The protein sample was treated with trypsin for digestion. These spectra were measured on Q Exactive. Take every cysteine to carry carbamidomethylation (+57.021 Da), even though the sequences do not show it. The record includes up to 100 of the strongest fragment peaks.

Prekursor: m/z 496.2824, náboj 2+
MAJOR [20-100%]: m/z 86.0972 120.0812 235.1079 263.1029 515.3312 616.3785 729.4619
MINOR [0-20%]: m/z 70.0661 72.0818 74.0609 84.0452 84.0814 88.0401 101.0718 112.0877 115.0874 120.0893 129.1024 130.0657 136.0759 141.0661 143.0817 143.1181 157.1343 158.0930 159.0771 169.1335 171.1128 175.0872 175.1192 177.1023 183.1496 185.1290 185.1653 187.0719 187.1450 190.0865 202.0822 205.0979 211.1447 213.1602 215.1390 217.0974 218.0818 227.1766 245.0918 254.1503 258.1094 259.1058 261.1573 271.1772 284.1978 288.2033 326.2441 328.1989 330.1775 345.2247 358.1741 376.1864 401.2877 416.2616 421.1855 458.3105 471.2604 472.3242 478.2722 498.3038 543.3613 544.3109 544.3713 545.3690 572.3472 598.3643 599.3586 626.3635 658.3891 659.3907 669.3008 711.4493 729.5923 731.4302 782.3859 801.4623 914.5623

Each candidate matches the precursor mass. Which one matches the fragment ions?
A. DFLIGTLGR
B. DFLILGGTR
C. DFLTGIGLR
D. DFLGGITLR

DFLTGIGLR, candidate C. Matches among the b and y ions: 6 for A, 5 for B, 9 for C and 6 for D.

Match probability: 0.99
Labelled peaks:
175.1192,y1
288.2033,y2
345.2247,y3
458.3105,y4
515.3312,y5
616.3785,y6
729.4619,y7
263.1029,b2
376.1864,b3
158.0930,y1-NH3
271.1772,y2-NH3
328.1989,y3-NH3
498.3038,y5-NH3
598.3643,y6-H2O
711.4493,y7-H2O
245.0918,b2-H2O
358.1741,b3-H2O
88.0401,a1
235.1079,a2
141.0661,int(TG-H2O)
143.1181,int(GI-CO)
159.0771,int(TG)
171.1128,int(GI)
187.1450,int(LT-CO)
215.1390,int(LT)
284.1978,int(IGL)
74.0609,imm. T
86.0972,imm. L/I
112.0877,imm. R-NH3
120.0812,imm. F
Likely co-fragmented peptide: LVNSGVLAADAALLR, 3+, precursor 494.96. Ions: b2 213.1602, y3 401.2877, b5 471.2604, y4 472.3242, y5 543.3613, y6 658.3891